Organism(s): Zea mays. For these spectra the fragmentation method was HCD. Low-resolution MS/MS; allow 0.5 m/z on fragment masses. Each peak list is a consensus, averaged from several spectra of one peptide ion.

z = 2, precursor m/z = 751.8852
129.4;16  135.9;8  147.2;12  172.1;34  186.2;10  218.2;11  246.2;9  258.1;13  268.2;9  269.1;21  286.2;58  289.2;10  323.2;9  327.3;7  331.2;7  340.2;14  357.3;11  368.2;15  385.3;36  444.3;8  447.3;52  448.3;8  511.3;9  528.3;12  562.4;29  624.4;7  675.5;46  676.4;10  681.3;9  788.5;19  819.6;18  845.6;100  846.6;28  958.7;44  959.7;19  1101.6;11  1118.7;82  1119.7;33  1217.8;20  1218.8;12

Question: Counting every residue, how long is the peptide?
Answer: A total of 15 residues.

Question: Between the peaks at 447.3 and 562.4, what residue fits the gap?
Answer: Gap of 115.1 observed, consistent with residue mass 115.0 for aspartate (D).

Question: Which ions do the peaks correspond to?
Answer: 147.2 is y1 | 218.2 is y2 | 289.2 is y3 | 447.3 is y5 | 562.4 is y6 | 675.5 is y7 | 788.5 is y8 | 845.6 is y9 | 958.7 is y10 | 1118.7 is y11 | 1217.8 is y12 | 172.1 is b2 | 286.2 is b3 | 385.3 is b4 | 1101.6 is y11-NH3 | 268.2 is b3-H2O | 269.1 is b3-NH3 | 368.2 is b4-NH3 | 528.3 is b5-NH3 | 258.1 is a3 | 357.3 is a4 | 448.3 is y5 isotope | 676.4 is y7 isotope | 846.6 is y9 isotope | 959.7 is y10 isotope | 1119.7 is y11 isotope | 1218.8 is y12 isotope

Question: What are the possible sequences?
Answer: NGNVC[+57.0215]LGILDGTAAK - 99%

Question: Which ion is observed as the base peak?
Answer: It is y9 at m/z 845.6: the last 9 residues (GILDGTAAK), charge 1+.

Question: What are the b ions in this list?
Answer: b2, b3 and b4.